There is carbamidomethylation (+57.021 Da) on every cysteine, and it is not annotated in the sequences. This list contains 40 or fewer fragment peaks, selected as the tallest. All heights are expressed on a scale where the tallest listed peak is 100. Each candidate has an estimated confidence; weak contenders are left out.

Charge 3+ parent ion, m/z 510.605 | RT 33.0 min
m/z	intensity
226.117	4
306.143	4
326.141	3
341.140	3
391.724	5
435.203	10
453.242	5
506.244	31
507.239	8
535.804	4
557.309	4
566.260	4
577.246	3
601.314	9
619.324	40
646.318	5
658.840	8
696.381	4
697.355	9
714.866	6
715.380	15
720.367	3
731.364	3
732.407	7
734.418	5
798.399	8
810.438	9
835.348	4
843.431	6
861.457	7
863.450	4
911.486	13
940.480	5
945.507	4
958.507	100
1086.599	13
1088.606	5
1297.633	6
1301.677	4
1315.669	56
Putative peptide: TLNDKPELLAEMR
Confidence in the match: 0.99
Other contenders: -
Modifications: none
Molecular formula: C65H112N18O22S
Calculated monoisotopic mass: 1528.7919 Da
Share of listed intensity explained: 71%
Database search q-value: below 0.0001
Ion assignments:
mz,ion
435.203,y3
506.244,y4
601.314,y10(2+)
619.324,y5
715.380,y6-NH3
732.407,y6
798.399,b7
843.431,y7-H2O
861.457,y7
911.486,b8
958.507,y8
1086.599,y9
1315.669,y11

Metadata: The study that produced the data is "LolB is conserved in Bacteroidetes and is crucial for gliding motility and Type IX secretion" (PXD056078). Derived from Flavobacterium johnsoniae. Cleaved with trypsin. Acquired on timsTOF Pro.